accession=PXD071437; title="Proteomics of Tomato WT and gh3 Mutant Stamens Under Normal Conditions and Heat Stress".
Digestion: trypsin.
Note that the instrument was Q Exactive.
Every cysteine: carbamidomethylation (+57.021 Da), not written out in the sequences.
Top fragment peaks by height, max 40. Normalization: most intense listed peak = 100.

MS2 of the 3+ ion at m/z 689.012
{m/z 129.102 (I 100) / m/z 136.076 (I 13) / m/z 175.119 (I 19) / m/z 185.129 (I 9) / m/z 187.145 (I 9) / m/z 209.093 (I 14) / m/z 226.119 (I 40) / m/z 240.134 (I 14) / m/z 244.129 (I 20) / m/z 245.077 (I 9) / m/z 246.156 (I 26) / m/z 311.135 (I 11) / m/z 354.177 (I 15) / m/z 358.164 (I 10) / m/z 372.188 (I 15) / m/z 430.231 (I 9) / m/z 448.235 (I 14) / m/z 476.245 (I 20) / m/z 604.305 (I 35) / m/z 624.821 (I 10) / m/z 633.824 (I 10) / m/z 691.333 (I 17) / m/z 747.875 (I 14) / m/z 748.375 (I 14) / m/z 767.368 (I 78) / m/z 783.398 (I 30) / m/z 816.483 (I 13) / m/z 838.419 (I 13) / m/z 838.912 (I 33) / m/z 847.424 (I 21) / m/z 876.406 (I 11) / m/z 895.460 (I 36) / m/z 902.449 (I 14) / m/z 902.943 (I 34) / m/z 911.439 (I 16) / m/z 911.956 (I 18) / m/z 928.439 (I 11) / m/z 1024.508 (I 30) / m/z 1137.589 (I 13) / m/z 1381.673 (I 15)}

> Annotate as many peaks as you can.
175.119: y1 | 246.156: y2 | 476.245: y4 | 604.305: y5 | 767.368: y6 | 895.460: y7 | 448.235: y7++ | 1024.508: y8 | 1137.589: y9 | 633.824: y10++ | 1381.673: y11 | 691.333: y11++ | 747.875: y12++ | 783.398: y13++ | 847.424: y14++ | 244.129: b2 | 372.188: b3 | 928.439: b8 | 624.821: y10-H2O++ | 838.419: y14-H2O++ | 838.912: y14-NH3++ | 902.449: y15-H2O++ | 902.943: y15-NH3++ | 226.119: b2-H2O | 354.177: b3-H2O | 185.129: AL internal | 245.077: DE internal | 358.164: LDE internal | 136.076: imm Y | 748.375: y12++ M+1

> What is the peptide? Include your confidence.
DKQQALDELEKYQTEAR
How sure: 99%

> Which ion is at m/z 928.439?
The m/z 928.439 peak is b8, meaning the first 8 residues (DKQQALDE), charge 1+.

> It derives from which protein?
Uncharacterized protein (A0A3Q7FTM5), residues 1615 to 1631.

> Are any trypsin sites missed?
The chain stayed uncut after K2 and K11, which makes 2.